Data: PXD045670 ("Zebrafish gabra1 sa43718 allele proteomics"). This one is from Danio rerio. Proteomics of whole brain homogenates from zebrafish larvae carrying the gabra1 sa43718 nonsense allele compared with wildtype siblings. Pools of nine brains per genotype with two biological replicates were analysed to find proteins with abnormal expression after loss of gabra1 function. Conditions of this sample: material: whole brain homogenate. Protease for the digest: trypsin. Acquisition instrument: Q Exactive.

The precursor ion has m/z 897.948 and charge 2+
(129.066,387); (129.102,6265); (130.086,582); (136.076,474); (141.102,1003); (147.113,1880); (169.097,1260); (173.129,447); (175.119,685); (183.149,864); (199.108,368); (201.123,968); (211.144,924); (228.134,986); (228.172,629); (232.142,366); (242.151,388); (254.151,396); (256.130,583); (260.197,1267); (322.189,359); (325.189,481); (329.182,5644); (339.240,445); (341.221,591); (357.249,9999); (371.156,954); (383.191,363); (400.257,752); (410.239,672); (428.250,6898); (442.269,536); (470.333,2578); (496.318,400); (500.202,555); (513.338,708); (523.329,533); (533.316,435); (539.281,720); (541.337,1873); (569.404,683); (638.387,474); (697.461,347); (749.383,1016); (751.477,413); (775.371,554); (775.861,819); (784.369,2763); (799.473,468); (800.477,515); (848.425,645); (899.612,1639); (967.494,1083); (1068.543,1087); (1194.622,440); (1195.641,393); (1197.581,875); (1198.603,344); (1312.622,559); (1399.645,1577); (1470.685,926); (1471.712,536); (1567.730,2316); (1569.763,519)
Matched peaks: 147.113 y1+ +K | 260.197 y2+ +L | 533.316 y4+ +C[+57.0215]L | 749.383 y6+ +SE | 967.494 y8+ +AF | 1068.543 y9+ +T | 1197.581 y10+ +E | 1312.622 y11+ +D | 1399.645 y12+ +S | 1470.685 y13+ +A | 1567.730 y14+ +P | 784.369 y14++ | 848.425 y15++ +K | 228.172 b2+ +VK | 129.102 y1-H2O+ | 130.086 y1-NH3+ | 775.371 y14-H2O++ | 775.861 y14-NH3++ | 211.144 b2-NH3+ | 256.130 int PAS | 371.156 int PASD | 500.202 int PASDE
Potential peptides:
1) VKPASDETAFSEC[+57.0215]LLK | very high
Modified residues: carbamidomethylation on C13 | Chemical formula: C78H127N19O27S | Calculated mass: 1793.8870 Da | Backbone bonds with an ion: 12 of 15 | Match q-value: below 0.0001 | Taxon: Danio rerio